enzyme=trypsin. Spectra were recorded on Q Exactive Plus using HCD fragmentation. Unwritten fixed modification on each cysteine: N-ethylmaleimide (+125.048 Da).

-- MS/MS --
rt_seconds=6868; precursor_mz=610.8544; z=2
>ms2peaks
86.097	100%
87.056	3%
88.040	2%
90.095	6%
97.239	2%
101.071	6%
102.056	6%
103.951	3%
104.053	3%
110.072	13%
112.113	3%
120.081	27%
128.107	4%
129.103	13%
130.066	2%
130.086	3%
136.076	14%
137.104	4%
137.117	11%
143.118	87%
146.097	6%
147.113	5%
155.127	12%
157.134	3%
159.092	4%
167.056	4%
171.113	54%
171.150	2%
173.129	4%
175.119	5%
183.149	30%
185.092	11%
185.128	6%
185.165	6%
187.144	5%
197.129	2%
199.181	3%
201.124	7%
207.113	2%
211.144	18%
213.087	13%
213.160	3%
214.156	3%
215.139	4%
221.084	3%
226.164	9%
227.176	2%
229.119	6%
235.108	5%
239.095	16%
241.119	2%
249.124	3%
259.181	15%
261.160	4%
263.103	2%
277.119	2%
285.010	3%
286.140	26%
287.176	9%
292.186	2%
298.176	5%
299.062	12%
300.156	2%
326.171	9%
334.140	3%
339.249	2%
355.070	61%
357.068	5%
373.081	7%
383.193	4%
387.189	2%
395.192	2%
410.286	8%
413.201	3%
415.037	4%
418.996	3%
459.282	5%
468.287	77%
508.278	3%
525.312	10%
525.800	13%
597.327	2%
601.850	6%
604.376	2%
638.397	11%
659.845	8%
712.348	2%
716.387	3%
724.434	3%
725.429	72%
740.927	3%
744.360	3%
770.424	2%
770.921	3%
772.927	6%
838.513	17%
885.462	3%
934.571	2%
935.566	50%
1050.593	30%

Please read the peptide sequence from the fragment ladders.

The 2+ precursor ion, m/z 610.8544, has neutral mass 1219.694 Da.

y series | from C-terminus | start H2O + H+ (19.018):
y1 155.127: +136.109 = K(+8.01)
y2 226.164: +71.037 = A
y3 339.249: +113.085 = L/I
y4 410.286: +71.037 = A
y5 525.312: +115.026 = D
y6 638.397: +113.085 = L/I
y7 725.429: +87.032 = S
y8 838.513: +113.084 = L/I
y9 935.566: +97.053 = P
y10 1050.593: +115.027 = D
From the final y ion to the whole peptide (MH+): 170.11 = a gap (could be A + V, or G + L/I, in either order)

We read the b series from the N-terminus, starting from a proton (1.007):
b2 171.113: +170.106 = a gap (could be A + V, or G + L/I, in either order)
b3 286.140: +115.027 = D
b4 383.193: +97.053 = P

Combined: <170.106>DPLSLDALAK[Label:13C(6)15N(2)]. These steps give only the mass of each gap. Any L could be I.

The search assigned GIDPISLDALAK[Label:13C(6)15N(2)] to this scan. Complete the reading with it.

GI weighs 170.106, for the gap of 170.106.
The whole peptide comes to 1219.690 Da, against 1219.694 measured.

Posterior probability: 0.99
Peak identities:
86.097,L/I immonium
88.040,D immonium
137.117,y1-H2O
143.118,a2
155.127,y1
157.134,internal AL-CO
171.113,b2
173.129,internal IS-CO
183.149,internal PI-CO
185.092,internal DP-CO
185.128,internal AL
201.124,internal IS
211.144,internal PI
213.087,internal DP
226.164,y2
229.119,internal ID
286.140,b3
298.176,internal PIS
300.156,internal LDA
326.171,internal IDP
339.249,y3
383.193,b4
387.189,internal SLDA
410.286,y4
413.201,internal DPIS
459.282,y9-H2O++
468.287,y9++
525.312,y5
525.800,y10++
597.327,internal PISLDA
601.850,parent-H2O++
638.397,y6
725.429,y7
838.513,y8
935.566,y9
1050.593,y10